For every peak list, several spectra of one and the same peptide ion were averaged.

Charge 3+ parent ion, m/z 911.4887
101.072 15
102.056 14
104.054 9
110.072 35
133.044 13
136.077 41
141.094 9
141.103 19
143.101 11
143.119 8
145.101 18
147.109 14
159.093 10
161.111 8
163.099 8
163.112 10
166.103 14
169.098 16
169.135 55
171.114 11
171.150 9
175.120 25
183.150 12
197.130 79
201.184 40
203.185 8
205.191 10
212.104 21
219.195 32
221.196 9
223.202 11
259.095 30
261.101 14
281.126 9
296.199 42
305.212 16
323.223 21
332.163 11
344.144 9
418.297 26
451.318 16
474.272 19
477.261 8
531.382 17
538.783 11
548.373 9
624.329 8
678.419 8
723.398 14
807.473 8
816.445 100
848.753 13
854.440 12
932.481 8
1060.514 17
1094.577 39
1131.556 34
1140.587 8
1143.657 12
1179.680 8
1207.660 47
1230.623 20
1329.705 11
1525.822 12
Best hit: [iTRAQ8plex]-LLM[Oxidation]EETGIPVVVAEDPLTC[Carbamidomethyl]VAR (high, 99%)
Calculated monoisotopic mass: 2731.4443 Da
Cleavages seen: 12 of 21
Peak assignments: y7 (816.445), b8 (1207.660), internal-PVV (296.199), b7 (1094.577), y10 (1131.556), b1 (418.297), y1 (175.120), y11 (1230.623), b2 (531.382), y9 (1060.514), cleaved tag (305.212), immonium E (102.056), immonium C(cam) (133.044), b8-CH4SO (1143.657), y14 (1525.822), y12 (1329.705), immonium M (104.054), a8 (1179.680), b4 (807.473), b3 (678.419)

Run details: Organism: Escherichia coli. For these spectra the fragmentation method was HCD.